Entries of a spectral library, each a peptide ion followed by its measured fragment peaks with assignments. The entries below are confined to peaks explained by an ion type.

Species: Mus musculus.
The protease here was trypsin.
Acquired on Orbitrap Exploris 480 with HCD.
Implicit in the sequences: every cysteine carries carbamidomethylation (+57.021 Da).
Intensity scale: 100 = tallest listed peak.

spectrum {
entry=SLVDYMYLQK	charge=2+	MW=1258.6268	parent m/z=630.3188
m/z	int	annotation
129.102	10	y1-H2O
130.087	5	y1-NH3
136.076	22	Y immonium
147.113	11	y1
173.129	100	a2
201.124	61	b2
215.103	6	int VD
242.150	6	int LQ
258.146	8	y2-NH3
275.172	11	y2
388.252	11	y3
410.138	5	int DYM
551.321	13	y4
573.203	6	int DYMY
682.362	12	y5
845.427	24	y6
960.451	45	y7
1059.519	45	y8
}
Match confidence: secure